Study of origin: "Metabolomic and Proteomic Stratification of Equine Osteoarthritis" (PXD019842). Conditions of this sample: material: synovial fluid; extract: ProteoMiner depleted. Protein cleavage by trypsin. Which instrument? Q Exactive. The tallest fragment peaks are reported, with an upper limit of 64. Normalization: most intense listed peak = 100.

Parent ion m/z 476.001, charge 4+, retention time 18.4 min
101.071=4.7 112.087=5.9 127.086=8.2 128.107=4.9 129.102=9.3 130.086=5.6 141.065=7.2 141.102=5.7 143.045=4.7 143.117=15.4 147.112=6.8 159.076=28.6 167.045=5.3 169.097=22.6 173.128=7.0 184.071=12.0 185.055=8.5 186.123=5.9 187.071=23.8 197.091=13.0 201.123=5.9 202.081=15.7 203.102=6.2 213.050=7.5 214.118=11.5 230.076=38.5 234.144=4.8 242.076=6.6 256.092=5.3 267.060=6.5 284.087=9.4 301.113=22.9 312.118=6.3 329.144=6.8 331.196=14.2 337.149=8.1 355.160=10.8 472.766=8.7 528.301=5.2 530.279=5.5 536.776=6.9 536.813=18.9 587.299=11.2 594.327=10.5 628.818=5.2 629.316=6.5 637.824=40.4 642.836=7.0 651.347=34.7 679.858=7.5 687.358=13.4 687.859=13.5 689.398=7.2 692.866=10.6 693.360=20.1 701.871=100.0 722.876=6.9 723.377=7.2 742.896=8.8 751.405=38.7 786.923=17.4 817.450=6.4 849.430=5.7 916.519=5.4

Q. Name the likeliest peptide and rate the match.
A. VNDAVTNDRVQTTRPSK
Chance of being right: 0.99

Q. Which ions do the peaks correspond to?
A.
701.871  y12^2+
751.405  y13^2+
230.076  int ND
651.347  y11^2+
159.076  int DA-CO
187.071  int DA
301.113  int NDA
693.360  y12-NH3^2+
536.813  y9^2+
786.923  y14^2+
202.081  int ND-CO
331.196  y3
197.091  b2-NH3
214.118  b2
692.866  y12-H2O^2+
594.327  y10^2+
129.102  y1-H2O
742.896  y13-NH3^2+
689.398  y6
173.128  int VT-CO
642.836  y11-NH3^2+
147.112  y1
329.144  b3
817.450  y7
312.118  b3-NH3
203.102  int TT
201.123  int VT
112.087  imm R-NH3
186.123  a2
130.086  y1-NH3
916.519  y8
528.301  y9-NH3^2+
234.144  y2
101.071  imm Q

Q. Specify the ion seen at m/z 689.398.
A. mz=689.398; ion=y6; description=the last 6 residues (TTRPSK), charge 1+

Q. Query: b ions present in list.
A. b2 and b3.

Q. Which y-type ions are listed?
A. y1, y2, y3, y6, y7, y8, y9, y10, y11, y12, y13 and y14.

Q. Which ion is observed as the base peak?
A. m/z 701.871 corresponds to y12^2+, i.e. the last 12 residues (TNDRVQTTRPSK), charge 2+.